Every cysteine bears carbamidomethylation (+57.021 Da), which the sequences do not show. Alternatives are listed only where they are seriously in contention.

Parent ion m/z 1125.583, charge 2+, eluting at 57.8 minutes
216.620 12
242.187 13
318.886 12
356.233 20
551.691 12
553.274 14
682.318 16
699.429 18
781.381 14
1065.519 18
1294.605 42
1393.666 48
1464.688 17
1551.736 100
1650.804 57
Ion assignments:
553.274	y5
682.318	y6 +E
781.381	y7 +V
1065.519	y10 +GQV
1294.605	y12 +ND
1393.666	y13 +V
1464.688	y14 +A
1551.736	y15 +S
1650.804	y16 +V
242.187	b2 +LK
356.233	b3 +N
699.429	b6 +LMV
Peptide: LKNLMVSAVNDGQVVEGGYTR
Conf.: near certain, 99%
Also possible: nothing close
Modified residues: none; Chemical formula: C96H160N28O32S; Monoisotopic mass: 2249.1474 Da; Cleavages seen: 11 of 20; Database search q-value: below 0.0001; Neutral mass: 2249.151 Da

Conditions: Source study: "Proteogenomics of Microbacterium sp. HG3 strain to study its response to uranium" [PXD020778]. The sample under study is from Microbacterium sp. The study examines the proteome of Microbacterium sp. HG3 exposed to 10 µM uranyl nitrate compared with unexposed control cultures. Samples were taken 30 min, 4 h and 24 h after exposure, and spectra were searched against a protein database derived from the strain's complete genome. Experimental condition: strain: HG3. Peptides were generated by digestion with trypsin. Spectrometer: Q Exactive HF.